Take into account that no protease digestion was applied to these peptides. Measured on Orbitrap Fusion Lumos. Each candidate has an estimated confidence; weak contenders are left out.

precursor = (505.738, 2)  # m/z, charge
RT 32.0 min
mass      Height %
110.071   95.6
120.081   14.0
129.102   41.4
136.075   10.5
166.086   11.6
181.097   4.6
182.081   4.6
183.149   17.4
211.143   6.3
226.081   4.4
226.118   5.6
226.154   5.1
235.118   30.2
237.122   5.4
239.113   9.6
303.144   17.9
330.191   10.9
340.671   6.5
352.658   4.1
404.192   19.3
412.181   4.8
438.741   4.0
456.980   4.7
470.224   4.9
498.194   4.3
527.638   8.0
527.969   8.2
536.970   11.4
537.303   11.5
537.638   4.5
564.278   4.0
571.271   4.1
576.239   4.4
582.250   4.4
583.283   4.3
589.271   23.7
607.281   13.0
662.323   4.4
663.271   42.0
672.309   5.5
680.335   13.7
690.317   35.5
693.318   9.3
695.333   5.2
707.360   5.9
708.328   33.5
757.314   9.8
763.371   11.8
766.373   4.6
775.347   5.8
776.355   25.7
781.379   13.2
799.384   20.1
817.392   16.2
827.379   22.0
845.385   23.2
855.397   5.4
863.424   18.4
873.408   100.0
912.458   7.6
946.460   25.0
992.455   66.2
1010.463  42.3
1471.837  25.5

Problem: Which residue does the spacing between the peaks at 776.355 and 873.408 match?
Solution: The distance between the peaks is 97.053, which fits the residue mass of proline (P), 97.053.

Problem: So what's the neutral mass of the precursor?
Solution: 1009.461 Da, where the mass equals 2 times (m/z − 1.00728).

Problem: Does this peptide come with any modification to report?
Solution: No, nothing to report.

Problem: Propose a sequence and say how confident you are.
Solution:
1. HPISGDTHF: 99%

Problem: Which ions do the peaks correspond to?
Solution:
110.07: imm H
120.08: imm F
166.09: y1
183.15: int. PI-CO
211.14: int. PI
235.12: b2
239.11: int. TH
303.14: y2
330.19: b3-H2O
404.19: y3
470.22: int. PISGD
571.27: int. PISGDT
576.24: y5
589.27: b6-H2O
607.28: b6
663.27: y6
680.34: a7
690.32: b7-H2O
708.33: b7
776.36: y7
817.39: a8
827.38: b8-H2O
845.39: b8
855.40: y8-H2O
873.41: y8
1010.46: precursor

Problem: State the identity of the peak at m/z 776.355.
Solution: The signal at m/z 776.355 corresponds to y7, namely the last 7 residues (ISGDTHF), charge 1+.

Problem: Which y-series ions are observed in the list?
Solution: y1, y2, y3, y5, y6, y7 and y8.